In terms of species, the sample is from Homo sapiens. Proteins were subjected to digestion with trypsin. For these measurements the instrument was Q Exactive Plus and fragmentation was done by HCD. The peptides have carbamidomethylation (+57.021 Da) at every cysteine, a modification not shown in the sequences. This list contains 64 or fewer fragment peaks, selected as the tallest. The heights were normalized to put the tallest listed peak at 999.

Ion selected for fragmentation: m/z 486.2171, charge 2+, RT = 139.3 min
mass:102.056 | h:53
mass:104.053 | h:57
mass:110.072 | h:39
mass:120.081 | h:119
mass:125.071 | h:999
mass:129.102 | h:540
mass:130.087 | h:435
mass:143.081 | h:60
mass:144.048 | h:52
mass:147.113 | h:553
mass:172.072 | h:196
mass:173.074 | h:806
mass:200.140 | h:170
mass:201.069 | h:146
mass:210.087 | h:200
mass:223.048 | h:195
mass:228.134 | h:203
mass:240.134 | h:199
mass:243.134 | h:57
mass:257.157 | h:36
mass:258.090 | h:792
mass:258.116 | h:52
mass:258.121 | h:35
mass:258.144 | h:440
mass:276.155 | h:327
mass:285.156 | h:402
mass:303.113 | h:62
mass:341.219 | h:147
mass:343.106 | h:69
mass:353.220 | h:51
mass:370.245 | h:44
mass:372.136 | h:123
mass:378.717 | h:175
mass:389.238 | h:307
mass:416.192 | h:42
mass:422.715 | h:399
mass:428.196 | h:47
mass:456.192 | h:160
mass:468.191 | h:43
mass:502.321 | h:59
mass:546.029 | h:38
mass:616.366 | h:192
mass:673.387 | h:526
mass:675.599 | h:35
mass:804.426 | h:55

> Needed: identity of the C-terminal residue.
Lysine, i.e. K.

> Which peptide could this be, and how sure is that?
S[Phospho]MGNLLEK 99%

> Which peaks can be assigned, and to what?
102.056: imm(E) | 104.053: imm(M) | 129.102: y1-H2O | 130.087: y1-NH3 | 147.113: y1 | 172.072: internal GN | 200.140: internal NL-CO | 201.069: b2-H3PO4 | 228.134: internal NL | 243.134: internal LE | 258.090: b3-H3PO4 | 258.144: y2-H2O | 276.155: y2 | 285.156: internal GNL | 303.113: internal MGN | 341.219: internal NLL | 372.136: b4-H3PO4 | 389.238: y3 | 502.321: y4 | 616.366: y5 | 673.387: y6 | 804.426: y7